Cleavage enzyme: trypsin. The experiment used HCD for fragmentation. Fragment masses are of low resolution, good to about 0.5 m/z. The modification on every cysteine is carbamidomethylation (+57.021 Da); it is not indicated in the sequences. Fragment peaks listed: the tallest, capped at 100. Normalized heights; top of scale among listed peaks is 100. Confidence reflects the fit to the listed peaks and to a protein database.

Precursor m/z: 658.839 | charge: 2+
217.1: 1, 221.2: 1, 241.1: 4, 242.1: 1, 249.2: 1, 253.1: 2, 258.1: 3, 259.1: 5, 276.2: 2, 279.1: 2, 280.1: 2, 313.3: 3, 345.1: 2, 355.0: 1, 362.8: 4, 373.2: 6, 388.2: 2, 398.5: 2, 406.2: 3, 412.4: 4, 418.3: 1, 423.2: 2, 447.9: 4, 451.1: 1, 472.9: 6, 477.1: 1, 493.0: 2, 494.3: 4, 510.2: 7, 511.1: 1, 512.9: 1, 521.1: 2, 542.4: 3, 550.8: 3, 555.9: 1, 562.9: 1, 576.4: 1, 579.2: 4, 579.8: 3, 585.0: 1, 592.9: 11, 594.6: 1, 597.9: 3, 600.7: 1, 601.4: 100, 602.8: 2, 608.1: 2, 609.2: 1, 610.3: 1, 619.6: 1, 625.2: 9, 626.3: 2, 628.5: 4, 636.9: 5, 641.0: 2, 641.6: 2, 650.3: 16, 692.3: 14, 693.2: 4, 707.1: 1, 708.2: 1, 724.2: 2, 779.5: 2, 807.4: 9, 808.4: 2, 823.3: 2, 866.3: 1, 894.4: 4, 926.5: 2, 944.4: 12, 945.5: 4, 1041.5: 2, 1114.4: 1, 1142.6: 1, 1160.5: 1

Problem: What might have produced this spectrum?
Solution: DTRHDVVAFTR
Estimated confidence: 99%
Lower-ranked matches: n/a

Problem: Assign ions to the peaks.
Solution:
y10++ 601.4
y6 692.3
y8 944.4
b5 625.2
y7 807.4
b4 510.2
y8++ 472.9
b3 373.2
y2-NH3 259.1
y4 494.3
b8 894.4
y6 M+1 693.2
y8 M+1 945.5
y2-H2O 258.1
y3-NH3 406.2
y9++ 550.8
b7 823.3
b5 M+1 626.3
b6 724.2
y2 276.2
y3 423.2
y7 M+1 808.4
b4 M+1 511.1